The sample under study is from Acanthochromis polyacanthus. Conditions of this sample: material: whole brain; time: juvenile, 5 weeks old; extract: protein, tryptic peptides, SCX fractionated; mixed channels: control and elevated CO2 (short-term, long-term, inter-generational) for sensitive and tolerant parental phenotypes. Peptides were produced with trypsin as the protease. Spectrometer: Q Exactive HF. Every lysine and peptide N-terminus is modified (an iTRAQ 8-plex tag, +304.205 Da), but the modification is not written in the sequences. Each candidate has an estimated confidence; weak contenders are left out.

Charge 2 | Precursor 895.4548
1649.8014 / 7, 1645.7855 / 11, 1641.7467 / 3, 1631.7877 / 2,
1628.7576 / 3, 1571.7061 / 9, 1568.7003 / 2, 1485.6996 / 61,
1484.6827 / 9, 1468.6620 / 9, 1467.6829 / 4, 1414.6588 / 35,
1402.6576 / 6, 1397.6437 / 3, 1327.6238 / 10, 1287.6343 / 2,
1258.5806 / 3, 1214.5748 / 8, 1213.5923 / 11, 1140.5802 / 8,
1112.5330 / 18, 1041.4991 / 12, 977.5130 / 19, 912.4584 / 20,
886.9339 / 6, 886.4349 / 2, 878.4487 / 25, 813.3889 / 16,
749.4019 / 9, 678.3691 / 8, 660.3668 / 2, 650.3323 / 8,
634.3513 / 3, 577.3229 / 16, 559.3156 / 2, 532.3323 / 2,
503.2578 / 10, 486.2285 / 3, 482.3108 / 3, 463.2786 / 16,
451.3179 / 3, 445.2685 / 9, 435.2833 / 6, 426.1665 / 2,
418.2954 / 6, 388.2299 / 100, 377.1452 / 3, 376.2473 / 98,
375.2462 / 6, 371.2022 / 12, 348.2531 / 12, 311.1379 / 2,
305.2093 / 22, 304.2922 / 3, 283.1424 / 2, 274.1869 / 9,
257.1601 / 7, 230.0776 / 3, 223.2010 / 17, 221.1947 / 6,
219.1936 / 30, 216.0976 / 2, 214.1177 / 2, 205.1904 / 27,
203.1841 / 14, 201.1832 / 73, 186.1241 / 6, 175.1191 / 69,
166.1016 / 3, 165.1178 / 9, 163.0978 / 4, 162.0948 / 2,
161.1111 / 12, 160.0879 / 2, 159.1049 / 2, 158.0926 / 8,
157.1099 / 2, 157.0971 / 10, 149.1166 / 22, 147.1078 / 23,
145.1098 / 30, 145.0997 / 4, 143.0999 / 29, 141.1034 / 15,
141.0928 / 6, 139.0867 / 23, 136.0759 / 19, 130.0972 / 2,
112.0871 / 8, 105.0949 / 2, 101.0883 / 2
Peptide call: ASNTAEVYFDNVR
Confidence: 99%
Competing matches: n/a
Modified residues: only the fixed ones
Calculated mass: 1788.8949 Da
Explained intensity: 56%
Cleavages seen: 12 of 12
Species: Acanthochromis polyacanthus
Order taken from the database: none
Ions assigned: 112.0871 -> imm. R-NH3; 136.0759 -> imm. Y; 158.0926 -> y1-NH3; 175.1191 -> y1; 186.1241 -> internal NV-CO; 214.1177 -> internal NV; 216.0976 -> internal NT; 230.0776 -> internal DN; 257.1601 -> y2-NH3; 274.1869 -> y2; 283.1424 -> internal YF-CO; 305.2093 -> cleaved tag; 311.1379 -> internal YF; 348.2531 -> a1; 371.2022 -> y3-NH3; 376.2473 -> b1; 377.1452 -> internal FDN; 388.2299 -> y3; 426.1665 -> internal YFD; 435.2833 -> a2; 445.2685 -> b2-H2O; 463.2786 -> b2; 486.2285 -> y4-NH3; 503.2578 -> y4; 559.3156 -> b3-H2O; 577.3229 -> b3; 650.3323 -> y5; 660.3668 -> b4-H2O; 678.3691 -> b4; 749.4019 -> b5; 813.3889 -> y6; 878.4487 -> b6; 886.4349 -> precursor-H2O^2; 886.9339 -> precursor-NH3^2; 912.4584 -> y7; 977.5130 -> b7; 1041.4991 -> y8; 1112.5330 -> y9; 1140.5802 -> b8; 1213.5923 -> y10; 1287.6343 -> b9; 1327.6238 -> y11; 1397.6437 -> y12-NH3; 1402.6576 -> b10; 1414.6588 -> y12